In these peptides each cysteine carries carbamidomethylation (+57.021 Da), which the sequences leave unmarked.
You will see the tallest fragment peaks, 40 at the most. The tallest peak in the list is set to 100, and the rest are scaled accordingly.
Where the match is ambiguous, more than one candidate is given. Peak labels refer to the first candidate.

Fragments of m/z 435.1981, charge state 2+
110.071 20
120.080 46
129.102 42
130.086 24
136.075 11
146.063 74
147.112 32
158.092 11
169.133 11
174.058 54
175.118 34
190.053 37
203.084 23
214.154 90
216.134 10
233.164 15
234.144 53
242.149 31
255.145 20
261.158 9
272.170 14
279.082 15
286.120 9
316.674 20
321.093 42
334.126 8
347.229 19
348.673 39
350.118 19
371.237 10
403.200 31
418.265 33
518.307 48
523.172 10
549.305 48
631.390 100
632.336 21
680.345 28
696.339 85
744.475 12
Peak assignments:
129.102 y1-H2O
130.086 y1-NH3
146.063 a1
147.112 y1
174.058 b1
203.084 int. MA
216.134 y2-H2O
234.144 y2
279.082 int. M[+15.9949]M
316.674 y6-CH4SO^2
321.093 b2
347.229 y3
348.673 y6^2
350.118 int. M[+15.9949]MA
403.200 parent-CH4SO^2
418.265 y4
523.172 b4
549.305 y5
696.339 y6
Shortlist:
#1 [+42.0106]-MM[+15.9949]MALSK, 60%
#2 [+42.0106]-M[+15.9949]MMALSK, 40%
Source protein: SWI/SNF-related matrix-associated actin-dependent regulator of chromatin subfamily B member 1 (SMARCB1, Q12824)
Protein's organism: Homo sapiens
Observed mass: 868.382 Da

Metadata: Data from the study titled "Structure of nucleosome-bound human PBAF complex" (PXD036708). The sample originates from Homo sapiens. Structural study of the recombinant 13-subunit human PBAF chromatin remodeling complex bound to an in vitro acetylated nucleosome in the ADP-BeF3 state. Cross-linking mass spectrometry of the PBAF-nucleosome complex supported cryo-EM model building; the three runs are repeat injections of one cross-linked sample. Experimental condition: strain: Expi293F; material: purified recombinant PBAF complex bound to acetylated nucleosome; treatment: DSS cross-linking with ADP-BeF3. For digestion, trypsin was used. The instrument in this experiment was Q Exactive; ions were fragmented by HCD.